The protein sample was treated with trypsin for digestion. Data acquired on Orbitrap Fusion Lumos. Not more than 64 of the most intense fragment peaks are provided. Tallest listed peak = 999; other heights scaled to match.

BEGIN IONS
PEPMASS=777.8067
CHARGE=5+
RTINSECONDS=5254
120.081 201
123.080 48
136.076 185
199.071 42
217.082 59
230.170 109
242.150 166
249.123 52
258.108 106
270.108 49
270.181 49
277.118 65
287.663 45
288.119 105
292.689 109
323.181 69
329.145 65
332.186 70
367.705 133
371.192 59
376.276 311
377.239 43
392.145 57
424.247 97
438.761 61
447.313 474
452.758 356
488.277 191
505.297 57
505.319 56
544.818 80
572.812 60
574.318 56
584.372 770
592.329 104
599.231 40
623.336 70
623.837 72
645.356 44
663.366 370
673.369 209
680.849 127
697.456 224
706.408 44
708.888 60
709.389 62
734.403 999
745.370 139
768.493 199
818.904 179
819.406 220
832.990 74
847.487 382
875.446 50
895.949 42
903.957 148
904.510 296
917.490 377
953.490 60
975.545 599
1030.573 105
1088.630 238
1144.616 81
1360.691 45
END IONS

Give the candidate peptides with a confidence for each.
  [TMT6plex]-FQSAAIGALQEASEAYLVGLFEDTNLC[Methylthio]AIHAK[TMT6plex] | 99%

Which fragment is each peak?
734.403 is b5 | 584.372 is y3 | 975.545 is b8 | 447.313 is y2 | 847.487 is b6 | 917.490 is y6 | 663.366 is b4 | 376.276 is y1 | 904.510 is b7 | 1088.630 is b9 | 697.456 is y4 | 819.406 is y12^2 13C | 120.081 is imm F | 768.493 is y5 | 136.076 is imm Y | 818.904 is y12^2 | 242.150 is int LQ | 903.957 is y14^2 | 745.370 is y11^2 | 680.849 is y10^2 | 292.689 is y3^2 | 230.170 is cleaved tag | 258.108 is int QE | 1030.573 is y7 | 288.119 is int EAS | 592.329 is b3 | 1144.616 is y8 | 623.837 is y9^2 13C | 623.336 is y9^2 | 277.118 is int FE | 329.145 is int QEA | 572.812 is y8^2 | 953.490 is y15^2 | 371.192 is int LQE | 217.082 is int SE | 505.297 is b2 | 392.145 is int FED | 574.318 is b3-18 | 249.123 is int FE-28 | 875.446 is y13^2 | 270.181 is int LVG | 270.108 is int EAS-18 | 1360.691 is y10 | 645.356 is b4-18 | 706.408 is a5 | 377.239 is b1 | 199.071 is int SE-18

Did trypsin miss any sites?
Missed sites: 0.

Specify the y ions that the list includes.
y1, y2, y3, y4, y5, y6, y7, y8, y9, y10, y11, y12, y13, y14 and y15.

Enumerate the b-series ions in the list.
b1, b2, b3, b4, b5, b6, b7, b8 and b9.